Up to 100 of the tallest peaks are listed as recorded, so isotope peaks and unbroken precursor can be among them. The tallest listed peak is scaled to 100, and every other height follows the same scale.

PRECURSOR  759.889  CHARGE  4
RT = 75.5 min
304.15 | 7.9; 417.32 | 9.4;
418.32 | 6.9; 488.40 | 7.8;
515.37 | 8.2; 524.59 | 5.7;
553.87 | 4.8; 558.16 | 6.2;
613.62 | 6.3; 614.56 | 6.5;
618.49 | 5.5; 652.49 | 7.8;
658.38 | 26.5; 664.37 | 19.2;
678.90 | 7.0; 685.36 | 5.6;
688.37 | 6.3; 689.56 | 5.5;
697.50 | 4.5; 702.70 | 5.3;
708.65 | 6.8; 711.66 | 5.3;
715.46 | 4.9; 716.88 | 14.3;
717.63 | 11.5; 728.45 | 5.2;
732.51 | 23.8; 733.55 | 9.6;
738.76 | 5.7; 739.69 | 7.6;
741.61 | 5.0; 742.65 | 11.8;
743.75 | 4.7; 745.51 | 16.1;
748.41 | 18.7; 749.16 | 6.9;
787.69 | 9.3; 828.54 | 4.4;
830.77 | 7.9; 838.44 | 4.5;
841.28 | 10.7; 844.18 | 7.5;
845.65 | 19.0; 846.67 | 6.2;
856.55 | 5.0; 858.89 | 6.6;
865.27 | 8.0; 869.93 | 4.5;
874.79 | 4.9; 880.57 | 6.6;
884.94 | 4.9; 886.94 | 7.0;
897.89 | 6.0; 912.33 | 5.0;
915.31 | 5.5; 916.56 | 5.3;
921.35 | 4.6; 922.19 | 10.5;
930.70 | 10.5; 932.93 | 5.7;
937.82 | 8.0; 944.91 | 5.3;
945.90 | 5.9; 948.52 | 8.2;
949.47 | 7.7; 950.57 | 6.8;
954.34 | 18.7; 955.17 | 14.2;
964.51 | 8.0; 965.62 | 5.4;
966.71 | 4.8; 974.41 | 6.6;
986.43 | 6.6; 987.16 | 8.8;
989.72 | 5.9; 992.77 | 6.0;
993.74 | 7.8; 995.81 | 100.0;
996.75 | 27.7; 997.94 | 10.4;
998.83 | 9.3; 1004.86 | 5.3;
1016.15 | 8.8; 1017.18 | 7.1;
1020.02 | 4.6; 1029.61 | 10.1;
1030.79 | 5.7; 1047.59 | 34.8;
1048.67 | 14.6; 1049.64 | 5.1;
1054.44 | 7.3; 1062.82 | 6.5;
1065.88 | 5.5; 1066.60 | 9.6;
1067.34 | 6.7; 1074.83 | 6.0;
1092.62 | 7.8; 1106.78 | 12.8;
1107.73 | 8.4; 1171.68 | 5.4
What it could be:
1. GIASVSM[Oxidation]QTGVPVIFGVITADTMEQAIER - probable
PTMs: oxidation on M7; Formula: C131H218N34O44S2; Calculated mass: 3035.5308 Da; Explained intensity: 26%; Bonds covered: 10 of 28; Observed mass: 3035.527 Da; Stretches of unproven order: G1-S6, M7-G10, P12-I14, F15-T19, D21-M23, E24-Q25, E28-R29
Ions assigned: 304.15 y2, 417.32 y3, 488.40 y4, 515.37 b6, 745.51 y6, 841.28 y15^2, 937.82 b19^2, 948.52 b10, 995.81 y18^2, 1029.61 b11-18, 1047.59 b11, 1048.67 b11 13C, 1092.62 y9

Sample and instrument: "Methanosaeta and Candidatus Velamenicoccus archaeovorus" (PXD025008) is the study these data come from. Conditions of this sample: run type: fraction series; organism: Methanosaeta and Candidatus Velamenicoccus archaeovorus (enrichment culture); material: cells; medium: methanogenic medium with limonene as carbon source; extract: 10 000 S pellet (10kS cells); fraction: gel slice 10. Enzymatic digestion was performed using trypsin. How were the spectra acquired? On LTQ Orbitrap Velos, using CID. Fragments were measured at unit resolution, so match them within 0.5 m/z.